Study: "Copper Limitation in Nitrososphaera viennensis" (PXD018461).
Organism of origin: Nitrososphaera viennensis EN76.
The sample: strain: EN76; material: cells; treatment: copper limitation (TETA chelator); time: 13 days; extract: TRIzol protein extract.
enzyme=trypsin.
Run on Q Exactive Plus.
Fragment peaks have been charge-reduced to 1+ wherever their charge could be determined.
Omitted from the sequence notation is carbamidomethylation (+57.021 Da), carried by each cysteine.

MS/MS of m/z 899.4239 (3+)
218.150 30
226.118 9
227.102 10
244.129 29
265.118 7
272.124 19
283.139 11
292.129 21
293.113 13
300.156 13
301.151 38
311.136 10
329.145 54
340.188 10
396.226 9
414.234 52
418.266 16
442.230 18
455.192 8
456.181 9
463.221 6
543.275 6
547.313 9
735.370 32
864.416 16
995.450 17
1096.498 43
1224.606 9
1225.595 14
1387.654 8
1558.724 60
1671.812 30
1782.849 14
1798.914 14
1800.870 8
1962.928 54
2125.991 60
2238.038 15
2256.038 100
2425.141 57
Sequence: N[Deamidated]GVGIEYYQLGNYKTMEGMESIAK
Conf.: 85%
Modified residues: deamidation on N1; Elemental formula: C118H182N28O40S2; Precursor error: -0.4 ppm; Bond coverage: 16 of 23; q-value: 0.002; From protein: DUF1428 domain-containing protein (NVIE_014490, A0A060HK66); Protein's organism: Nitrososphaera viennensis; Observed mass: 2695.250 Da; Order not shown by the fragments: N1-V3, Y8-Q9, G11-N12, G18-M19, S21-I22, A23-K24
Peak identities: 1558.72 is y14 | 2125.99 is y18 | 2425.14 is y21 | 329.15 is b4 | 1962.93 is y17 | 414.23 is a5 | 1096.50 is y10 | 301.15 is a4 | 735.37 is y7 | 218.15 is y2 | 1671.81 is y15 | 244.13 is a3 | 292.13 is int. YQ | 272.12 is b3 | 442.23 is b5 | 995.45 is y9 | 418.27 is y4 | 864.42 is y8 | 1782.85 is y16-NH3 | 300.16 is int. GIE | 293.11 is int. EY | 311.14 is b4-H2O | 1224.61 is y11 | 547.31 is y5 | 455.19 is int. YYQ | 1387.65 is y12 | 265.12 is int. EY-CO | 463.22 is int. GIEY